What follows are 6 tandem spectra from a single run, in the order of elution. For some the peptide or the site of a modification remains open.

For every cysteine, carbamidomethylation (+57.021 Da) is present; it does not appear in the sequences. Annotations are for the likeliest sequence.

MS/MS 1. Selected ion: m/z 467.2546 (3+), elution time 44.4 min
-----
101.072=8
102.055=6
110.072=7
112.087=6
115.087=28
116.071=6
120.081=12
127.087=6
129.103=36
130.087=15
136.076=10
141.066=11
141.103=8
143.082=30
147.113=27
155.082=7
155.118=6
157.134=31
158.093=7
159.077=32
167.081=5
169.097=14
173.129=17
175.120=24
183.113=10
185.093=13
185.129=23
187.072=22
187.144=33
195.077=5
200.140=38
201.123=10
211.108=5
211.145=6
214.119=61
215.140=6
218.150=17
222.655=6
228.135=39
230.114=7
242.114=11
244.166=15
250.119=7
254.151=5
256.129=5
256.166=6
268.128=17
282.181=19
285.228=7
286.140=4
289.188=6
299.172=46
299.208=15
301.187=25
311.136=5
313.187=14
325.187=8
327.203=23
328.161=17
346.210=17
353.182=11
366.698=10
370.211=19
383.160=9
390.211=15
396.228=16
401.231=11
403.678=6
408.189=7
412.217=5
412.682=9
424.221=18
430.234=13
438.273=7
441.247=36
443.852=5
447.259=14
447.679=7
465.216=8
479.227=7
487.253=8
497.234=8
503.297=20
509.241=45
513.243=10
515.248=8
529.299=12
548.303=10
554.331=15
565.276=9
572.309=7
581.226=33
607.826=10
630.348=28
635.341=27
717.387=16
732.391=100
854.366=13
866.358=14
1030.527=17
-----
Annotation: {"y1 +K": 147.113, "y2 +P": 244.166, "y3 +G": 301.187, "y4 +E": 430.234, "y5 +V": 529.299, "y6 +T": 630.348, "b2 +VN": 214.119, "b3 +I": 327.203, "y1-H2O": 129.103, "y1-NH3": 130.087, "y4-H2O": 412.217, "a3": 299.208, "Imm-E": 102.055}
Hits: {"VNIADGSLTVEGPK": "very strong, 99%"}
PTMs: none
Mass error: +4.6 ppm
Share of listed intensity explained: 18%
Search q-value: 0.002
Order not fixed by the main ion series: V1-N2, A4-L8
Probably mixed in: AAAINIIPSTTGAAK [z=3] - b2 143.082, y2 218.150, y3 289.188, y4 346.210, b5 441.247, y5 447.259, y6 548.303, b6 554.331, y7 635.341, y8 732.391

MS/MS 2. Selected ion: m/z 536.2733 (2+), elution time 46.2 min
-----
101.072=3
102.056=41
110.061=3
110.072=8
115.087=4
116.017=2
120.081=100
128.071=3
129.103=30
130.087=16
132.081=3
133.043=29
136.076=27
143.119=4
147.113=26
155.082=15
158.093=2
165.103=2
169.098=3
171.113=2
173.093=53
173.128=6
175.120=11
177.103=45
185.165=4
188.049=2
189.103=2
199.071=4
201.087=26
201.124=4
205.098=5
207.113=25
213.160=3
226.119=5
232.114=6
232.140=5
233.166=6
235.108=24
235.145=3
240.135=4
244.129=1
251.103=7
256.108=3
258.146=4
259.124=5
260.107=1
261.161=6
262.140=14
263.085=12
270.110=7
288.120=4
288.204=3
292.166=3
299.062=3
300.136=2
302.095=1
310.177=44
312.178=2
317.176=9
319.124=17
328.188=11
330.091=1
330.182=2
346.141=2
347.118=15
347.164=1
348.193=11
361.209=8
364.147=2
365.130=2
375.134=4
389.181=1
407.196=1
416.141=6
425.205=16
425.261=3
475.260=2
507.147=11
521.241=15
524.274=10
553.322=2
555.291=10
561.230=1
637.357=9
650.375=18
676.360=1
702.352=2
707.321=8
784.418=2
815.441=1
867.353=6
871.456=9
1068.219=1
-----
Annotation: {"y1 +K": 147.113, "y2 +Y": 310.177, "y3 +D": 425.205, "y4 +V": 524.274, "y5 +L": 637.357, "y6 +F": 784.418, "y7 +S": 871.456, "b2 +AE": 201.087, "b3 +S": 288.120, "y1-H2O": 129.103, "y1-NH3": 130.087, "y2-H2O": 292.166, "y3-H2O": 407.196, "b3-H2O": 270.110, "a2": 173.093, "internal LVD": 328.188, "internal SFL-H2O": 330.182, "internal SFL": 348.193, "internal FLVD": 475.260, "Imm-E": 102.056, "Imm-F": 120.081, "Imm-Y": 136.076}
Hits: {"AESFLVDYK": "very strong, 99%"}
PTMs: none
Mass error: +3.4 ppm
Share of listed intensity explained: 49%
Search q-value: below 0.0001
Order not fixed by the main ion series: A1-E2

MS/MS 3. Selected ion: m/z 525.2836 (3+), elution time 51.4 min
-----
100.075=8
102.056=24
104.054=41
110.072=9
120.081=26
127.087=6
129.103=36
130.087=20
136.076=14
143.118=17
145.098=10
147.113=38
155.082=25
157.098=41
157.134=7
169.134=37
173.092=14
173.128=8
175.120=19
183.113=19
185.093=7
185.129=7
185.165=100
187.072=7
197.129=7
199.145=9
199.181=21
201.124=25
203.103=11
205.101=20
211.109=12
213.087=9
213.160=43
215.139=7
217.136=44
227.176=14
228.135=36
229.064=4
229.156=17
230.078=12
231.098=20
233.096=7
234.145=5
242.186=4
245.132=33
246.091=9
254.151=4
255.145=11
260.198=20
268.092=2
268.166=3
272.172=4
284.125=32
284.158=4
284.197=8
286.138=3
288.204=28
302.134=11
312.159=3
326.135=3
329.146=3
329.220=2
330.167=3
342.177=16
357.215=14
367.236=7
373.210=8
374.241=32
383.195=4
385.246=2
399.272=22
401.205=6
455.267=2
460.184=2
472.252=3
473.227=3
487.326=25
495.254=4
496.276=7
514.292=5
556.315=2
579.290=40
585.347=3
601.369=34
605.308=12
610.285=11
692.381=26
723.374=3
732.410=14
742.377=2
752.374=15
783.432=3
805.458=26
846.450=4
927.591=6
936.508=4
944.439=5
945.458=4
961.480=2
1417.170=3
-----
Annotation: {"y1 +K": 147.113, "y2 +L": 260.198, "y3 +N": 374.241, "y4 +L": 487.326, "y5 +N": 601.369, "y6 +M": 732.410, "y7 +N": 846.450, "y8 +D": 961.480, "b2 +VI": 213.160, "b3 +A": 284.197, "b4 +T": 385.246, "b5 +E": 514.292, "y1-H2O": 129.103, "y1-NH3": 130.087, "y2-H2O": 242.186, "y3-NH3": 357.215, "b4-H2O": 367.236, "b5-H2O": 496.276, "a2": 185.165, "internal ATE-H2O": 284.125, "internal ATE": 302.134, "internal TEV-H2O": 312.159, "internal VDN": 329.146, "internal TEV": 330.167, "internal NLN": 342.177, "internal ATEV": 401.205, "Imm-E": 102.056, "Imm-M": 104.054}
Hits: {"VIATEVDNMNLNLK": "very strong, 99%"}
PTMs: none
Mass error: +6.9 ppm
Share of listed intensity explained: 39%
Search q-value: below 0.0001
Order not fixed by the main ion series: V1-I2

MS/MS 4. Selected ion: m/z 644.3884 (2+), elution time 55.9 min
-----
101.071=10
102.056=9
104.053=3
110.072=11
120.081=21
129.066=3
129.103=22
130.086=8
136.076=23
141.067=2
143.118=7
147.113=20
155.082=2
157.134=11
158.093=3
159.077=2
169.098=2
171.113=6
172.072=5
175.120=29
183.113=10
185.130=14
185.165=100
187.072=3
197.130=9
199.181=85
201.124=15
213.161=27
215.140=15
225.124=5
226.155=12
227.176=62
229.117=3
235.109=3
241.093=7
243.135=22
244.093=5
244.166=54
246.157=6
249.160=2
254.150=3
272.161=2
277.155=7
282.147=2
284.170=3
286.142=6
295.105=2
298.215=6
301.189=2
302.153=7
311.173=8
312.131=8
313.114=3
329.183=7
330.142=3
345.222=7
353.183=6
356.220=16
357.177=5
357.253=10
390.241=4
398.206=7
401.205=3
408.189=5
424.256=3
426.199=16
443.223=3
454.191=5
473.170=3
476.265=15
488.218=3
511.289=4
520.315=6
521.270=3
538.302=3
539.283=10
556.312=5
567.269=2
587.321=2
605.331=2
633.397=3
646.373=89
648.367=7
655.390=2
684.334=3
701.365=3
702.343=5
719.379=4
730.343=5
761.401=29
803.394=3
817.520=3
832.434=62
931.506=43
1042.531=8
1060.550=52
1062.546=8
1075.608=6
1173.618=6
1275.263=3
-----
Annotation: {"y1 +K": 147.113, "y2 +P": 244.166, "y3 +L": 357.253, "y4 +Y": 520.315, "y5 +L": 633.397, "y7 +AL": 817.520, "y10 +NGS": 1075.608, "y10++": 538.302, "b2 +IV": 213.161, "b7": 655.390, "y1-H2O": 129.103, "y1-NH3": 130.086, "y2-H2O": 226.155, "a2": 185.165, "internal SAL-H2O": 254.150, "internal SAL": 272.161, "internal ALL": 298.215, "internal GSAL": 329.183, "internal NGSA": 330.142, "internal LLY": 390.241, "Imm-Y": 136.076}
Hits: {"IVNGSALLYLPK": "very strong, 99%"}
PTMs: none
Mass error: +1.9 ppm
Share of listed intensity explained: 27%
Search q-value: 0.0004
Order not fixed by the main ion series: I1-V2, N3-S5, A6-L7
Probably mixed in: ILEVADGIMVAR [z=2] - y1 175.120, b2 227.176, y2 246.157, b3 356.220, y4 476.265, y6 646.373, y7 761.401, y8 832.434, y9 931.506, y10 1060.550

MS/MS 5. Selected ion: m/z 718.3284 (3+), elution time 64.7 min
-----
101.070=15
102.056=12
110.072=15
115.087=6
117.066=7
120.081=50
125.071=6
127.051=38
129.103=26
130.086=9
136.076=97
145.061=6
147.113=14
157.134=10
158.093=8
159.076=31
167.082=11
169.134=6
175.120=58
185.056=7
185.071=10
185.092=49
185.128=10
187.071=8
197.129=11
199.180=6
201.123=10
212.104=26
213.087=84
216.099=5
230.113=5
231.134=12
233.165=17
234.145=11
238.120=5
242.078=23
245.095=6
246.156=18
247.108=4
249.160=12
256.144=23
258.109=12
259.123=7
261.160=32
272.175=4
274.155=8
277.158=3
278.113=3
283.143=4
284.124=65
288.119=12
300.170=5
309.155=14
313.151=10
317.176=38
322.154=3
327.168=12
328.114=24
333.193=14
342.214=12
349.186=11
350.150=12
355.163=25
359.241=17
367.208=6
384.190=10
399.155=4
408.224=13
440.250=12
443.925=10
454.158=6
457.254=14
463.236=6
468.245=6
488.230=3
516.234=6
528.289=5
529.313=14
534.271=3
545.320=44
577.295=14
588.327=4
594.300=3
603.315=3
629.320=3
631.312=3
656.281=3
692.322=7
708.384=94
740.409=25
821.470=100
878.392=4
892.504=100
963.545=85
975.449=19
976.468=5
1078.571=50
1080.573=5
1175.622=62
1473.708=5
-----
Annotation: {"y1 +R": 175.120, "y3 +SS": 349.186, "y5 +LD": 577.295, "y6 +D": 692.322, "y7 +W": 878.392, "y8 +P": 975.449, "y8++": 488.230, "b2 +FL": 261.160, "b4 +AM": 463.236, "y1-NH3": 158.093, "a2": 233.165, "Imm-E": 102.056, "Imm-F": 120.081}
Hits: {"FLAMGTPSEPM(+15.99)PWDLDSSR": "strong, 85%"}
PTMs: oxidation on M11
Mass error: +1.3 ppm
Share of listed intensity explained: 13%
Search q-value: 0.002
Order not fixed by the main ion series: F1-L2, A3-M4, G5-M11, L15-D16
Probably mixed in: GSDPDAALYWLAR [z=2] - b2 145.061, y2 246.156, y3 359.241, y4 545.320, y5 708.384, y6 821.470, y7 892.504, y8 963.545, y9 1078.571, y10 1175.622

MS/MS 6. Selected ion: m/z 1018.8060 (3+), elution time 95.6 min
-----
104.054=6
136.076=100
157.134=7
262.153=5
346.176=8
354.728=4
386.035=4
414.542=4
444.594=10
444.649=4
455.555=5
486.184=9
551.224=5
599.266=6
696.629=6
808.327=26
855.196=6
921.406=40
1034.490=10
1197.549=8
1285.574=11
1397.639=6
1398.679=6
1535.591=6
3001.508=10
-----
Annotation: {"y2 +SR": 262.153, "y4 +CE": 551.224, "y6 +EQ": 808.327, "y7 +I": 921.406, "y8 +L": 1034.490, "y9 +Y": 1197.549, "y21-NH3++": 1285.574, "a2": 157.134, "internal PEGSD": 486.184, "internal PEGSDI": 599.266, "Imm-M": 104.054, "Imm-Y": 136.076}
Hits: {"ALPEGSDICSLGMYYISYLIEQCESR": "weak, 60%"}

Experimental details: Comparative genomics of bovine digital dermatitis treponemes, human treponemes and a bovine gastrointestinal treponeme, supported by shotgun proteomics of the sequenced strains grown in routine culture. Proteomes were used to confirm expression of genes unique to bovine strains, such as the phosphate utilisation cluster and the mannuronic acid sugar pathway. Sample details: material: cell pellet. Digestion: trypsin. The spectra were recorded on Q Exactive.